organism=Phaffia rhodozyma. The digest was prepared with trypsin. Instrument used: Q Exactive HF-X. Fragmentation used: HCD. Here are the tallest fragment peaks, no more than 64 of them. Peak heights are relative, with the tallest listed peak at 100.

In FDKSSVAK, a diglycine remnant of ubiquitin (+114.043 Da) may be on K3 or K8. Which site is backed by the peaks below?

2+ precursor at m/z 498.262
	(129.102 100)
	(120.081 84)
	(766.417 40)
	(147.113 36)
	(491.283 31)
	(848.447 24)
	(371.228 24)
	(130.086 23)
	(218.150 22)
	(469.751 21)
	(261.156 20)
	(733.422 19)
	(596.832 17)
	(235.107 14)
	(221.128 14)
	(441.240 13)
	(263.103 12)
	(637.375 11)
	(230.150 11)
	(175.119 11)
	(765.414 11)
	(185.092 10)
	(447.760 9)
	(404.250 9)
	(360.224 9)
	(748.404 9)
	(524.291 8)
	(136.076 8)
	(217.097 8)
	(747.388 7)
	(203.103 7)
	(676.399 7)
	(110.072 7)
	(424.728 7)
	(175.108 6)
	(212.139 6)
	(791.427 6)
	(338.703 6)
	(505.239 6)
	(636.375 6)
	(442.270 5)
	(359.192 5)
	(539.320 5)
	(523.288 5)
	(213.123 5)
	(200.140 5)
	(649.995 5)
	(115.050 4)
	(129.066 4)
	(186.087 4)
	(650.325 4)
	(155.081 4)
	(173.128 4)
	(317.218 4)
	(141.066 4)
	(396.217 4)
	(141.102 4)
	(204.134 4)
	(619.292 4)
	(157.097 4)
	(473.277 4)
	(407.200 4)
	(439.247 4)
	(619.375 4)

Answer: K3 (FDK(gg)SSVAK). The observation of y1 at 147.113, y2 at 218.150 and y5 at 491.283 is consistent with K3 and inconsistent with K8.

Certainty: 0.99
What each peak is: y1 +K = 147.113; y2 +A = 218.150; y3 +V = 317.218; y4 +S = 404.250; y5 +S = 491.283; y6 +K(gg) = 733.422; y7 +D = 848.447; y7²⁺ = 424.728; b2 +FD = 263.103; b3 +K(gg) = 505.239; y1-H2O = 129.102; y1-NH3 = 130.086; y2-H2O = 200.140; a2 = 235.107; Imm-F = 120.081